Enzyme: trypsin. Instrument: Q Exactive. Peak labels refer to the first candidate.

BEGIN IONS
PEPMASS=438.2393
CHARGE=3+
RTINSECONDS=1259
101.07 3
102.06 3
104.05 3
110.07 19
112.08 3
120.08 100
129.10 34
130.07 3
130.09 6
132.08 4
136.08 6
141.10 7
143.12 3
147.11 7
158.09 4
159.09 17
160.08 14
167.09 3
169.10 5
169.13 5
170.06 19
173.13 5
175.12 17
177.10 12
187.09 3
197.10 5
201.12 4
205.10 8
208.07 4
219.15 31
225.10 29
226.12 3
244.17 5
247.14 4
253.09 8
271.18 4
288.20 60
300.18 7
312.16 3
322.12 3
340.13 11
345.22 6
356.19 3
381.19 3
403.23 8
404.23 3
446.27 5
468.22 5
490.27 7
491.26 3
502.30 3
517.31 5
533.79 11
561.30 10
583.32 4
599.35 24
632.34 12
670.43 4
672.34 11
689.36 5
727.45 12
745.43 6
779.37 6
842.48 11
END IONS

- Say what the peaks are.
  120.08 is immonium F | 288.20 is y2 | 219.15 is a2 | 225.10 is int(SH) | 599.35 is y5 | 110.07 is immonium H | 175.12 is y1 | 727.45 is y6 | 340.13 is int(SHD) | 842.48 is y7 | 533.79 is y9 2+ | 253.09 is int(HD) | 403.23 is y3 | 490.27 is y8 2+ | 300.18 is y5 2+ | 197.10 is int(SH-CO) | 468.22 is int(SHDK) | 271.18 is y2-NH3 | 158.09 is y1-NH3 | 583.32 is y10 2+ | 247.14 is b2 | 381.19 is int(HDK) | 502.30 is y4 | 356.19 is y9 3+ | 322.12 is int(SHD-H2O) | 312.16 is int(PVD)

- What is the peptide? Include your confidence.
  FVSHDKPVDLR - firm